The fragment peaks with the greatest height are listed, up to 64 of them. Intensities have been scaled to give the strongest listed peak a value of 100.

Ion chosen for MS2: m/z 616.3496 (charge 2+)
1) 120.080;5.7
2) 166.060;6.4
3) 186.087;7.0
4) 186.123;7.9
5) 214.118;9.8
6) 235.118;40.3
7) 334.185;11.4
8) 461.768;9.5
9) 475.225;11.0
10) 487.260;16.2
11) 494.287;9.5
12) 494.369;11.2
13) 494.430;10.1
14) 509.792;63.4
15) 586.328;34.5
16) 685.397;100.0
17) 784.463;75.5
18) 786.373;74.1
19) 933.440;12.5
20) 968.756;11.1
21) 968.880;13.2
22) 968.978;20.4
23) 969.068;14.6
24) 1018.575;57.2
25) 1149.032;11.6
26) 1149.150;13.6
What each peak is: 186.123 is a2 | 214.118 is b2 | 235.118 is internal PH | 334.185 is internal VPH | 487.260 is y5 | 509.792 is y10++ | 586.328 is y6 | 685.397 is y7 | 784.463 is y8 | 1018.575 is y10
Suggested sequence: NVPHVVVGTPGR, 0.90
Modifications: none
Chemical formula: C54H90N18O15
Calculated monoisotopic mass: 1230.6833 Da
Error: +1.1 ppm
Explained intensity: 63%
Bonds covered: 5 of 11
From protein: Eukaryotic translation initiation factor 4A (SS50377_12722, V6LU48)
Position in protein: 119-130
Protein's organism: Spironucleus salmonicida

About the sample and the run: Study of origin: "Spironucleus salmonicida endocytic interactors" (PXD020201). Organism(s): Spironucleus salmonicida. Recorded for this sample: extract: native anti-HA co-immunoprecipitation eluate. enzyme=trypsin. The instrument was Orbitrap Fusion Lumos.